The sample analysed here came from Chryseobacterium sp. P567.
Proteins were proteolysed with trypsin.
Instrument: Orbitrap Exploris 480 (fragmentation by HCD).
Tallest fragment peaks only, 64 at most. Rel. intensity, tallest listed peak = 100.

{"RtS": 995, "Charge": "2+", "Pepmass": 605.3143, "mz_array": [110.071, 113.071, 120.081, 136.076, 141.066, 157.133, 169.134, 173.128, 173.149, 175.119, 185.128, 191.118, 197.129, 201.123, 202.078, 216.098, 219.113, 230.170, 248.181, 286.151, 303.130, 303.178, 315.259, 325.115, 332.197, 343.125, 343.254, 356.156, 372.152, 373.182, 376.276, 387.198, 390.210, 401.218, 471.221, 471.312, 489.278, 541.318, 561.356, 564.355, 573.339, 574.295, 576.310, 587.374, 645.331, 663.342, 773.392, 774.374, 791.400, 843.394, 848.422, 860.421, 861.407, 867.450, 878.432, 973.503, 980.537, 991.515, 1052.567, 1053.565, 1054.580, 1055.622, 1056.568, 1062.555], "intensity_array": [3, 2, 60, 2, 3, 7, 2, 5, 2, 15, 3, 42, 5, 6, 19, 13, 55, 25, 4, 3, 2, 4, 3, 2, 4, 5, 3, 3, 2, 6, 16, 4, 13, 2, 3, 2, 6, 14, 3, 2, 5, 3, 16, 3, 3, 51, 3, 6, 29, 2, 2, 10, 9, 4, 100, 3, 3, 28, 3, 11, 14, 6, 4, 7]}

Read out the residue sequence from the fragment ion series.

Since the precursor at m/z 605.3143 has charge 2+, its neutral mass is 1208.614 Da.

y ladder from the C-terminus, baseline water + proton = 19.018:
y1 175.119: +156.101 = R
y2 303.178: +128.059 = Q
y3 390.210: +87.032 = S
y4 489.278: +99.068 = V
y5 576.310: +87.032 = S
y6 663.342: +87.032 = S
y7 791.400: +128.058 = Q
y8 878.432: +87.032 = S
y9 991.515: +113.083 = L/I
y10 1062.555: +71.040 = A
Beyond the last y ion, up to the whole peptide (MH+): 147.07 = F

b ladder, starting at 1.007 for a proton, read from the N-terminus:
b2 219.113: +218.106 = perhaps A + F (order unknown)
b3 332.197: +113.084 = L/I

The spectrum matches FAISQSSVSQR, whose calculated mass is 1208.615 Da. The masses do not tell L from I, so that choice is not read from the ladders.

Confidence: secure, 99%
Annotation: F immonium at 120.081, int AI-CO at 157.133, int IS-CO at 173.128, y1 at 175.119, int AI at 185.128, a2 at 191.118, int IS at 201.123, int SQ at 216.098, b2 at 219.113, y2-NH3 at 286.151, int SQS at 303.130, y2 at 303.178, b3 at 332.197, y3-NH3 at 373.182, y7-H2O^2+ at 387.198, y3 at 390.210, b4-H2O at 401.218, y4 at 489.278, y5 at 576.310, y6-H2O at 645.331, y6 at 663.342, y7-H2O at 773.392, y7-NH3 at 774.374, y7 at 791.400, y8-H2O at 860.421, y8-NH3 at 861.407, y8 at 878.432, y9-H2O at 973.503, y9 at 991.515, y10 at 1062.555